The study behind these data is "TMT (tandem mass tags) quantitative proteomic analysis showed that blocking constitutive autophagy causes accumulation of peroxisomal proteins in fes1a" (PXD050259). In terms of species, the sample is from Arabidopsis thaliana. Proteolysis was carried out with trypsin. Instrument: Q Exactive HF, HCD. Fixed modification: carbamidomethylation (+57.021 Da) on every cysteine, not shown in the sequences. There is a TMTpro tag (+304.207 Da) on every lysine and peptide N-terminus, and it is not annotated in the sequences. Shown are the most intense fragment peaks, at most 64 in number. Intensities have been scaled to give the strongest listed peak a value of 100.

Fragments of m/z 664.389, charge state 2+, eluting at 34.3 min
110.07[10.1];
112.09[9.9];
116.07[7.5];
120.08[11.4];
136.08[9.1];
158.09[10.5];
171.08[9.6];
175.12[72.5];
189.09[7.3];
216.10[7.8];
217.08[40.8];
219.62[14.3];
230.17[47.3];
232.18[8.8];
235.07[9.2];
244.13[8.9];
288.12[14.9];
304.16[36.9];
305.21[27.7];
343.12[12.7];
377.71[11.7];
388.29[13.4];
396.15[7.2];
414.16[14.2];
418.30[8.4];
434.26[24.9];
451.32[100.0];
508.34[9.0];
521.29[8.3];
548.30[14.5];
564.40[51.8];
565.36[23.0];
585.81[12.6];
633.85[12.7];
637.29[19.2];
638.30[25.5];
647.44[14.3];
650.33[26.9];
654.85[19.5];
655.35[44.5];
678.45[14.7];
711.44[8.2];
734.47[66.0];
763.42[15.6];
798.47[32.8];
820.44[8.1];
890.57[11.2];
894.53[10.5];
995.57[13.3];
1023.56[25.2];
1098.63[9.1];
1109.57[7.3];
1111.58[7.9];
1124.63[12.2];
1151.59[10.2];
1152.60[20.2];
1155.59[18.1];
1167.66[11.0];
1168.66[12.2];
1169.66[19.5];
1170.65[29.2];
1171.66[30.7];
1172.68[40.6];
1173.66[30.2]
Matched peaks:
  305.21 cleaved tag
  434.26 b1
  451.32 y1
  508.34 y2
  521.29 b2
  565.36 y3
  650.33 b3
  678.45 y4
  763.42 b4
  820.44 b5
  894.53 y6
Proposed sequence: ESELGGK
Match confidence: weak, 60%
Not ruled out: ESEIGGK - very weak, 35%
Leucine and isoleucine cannot be told apart here.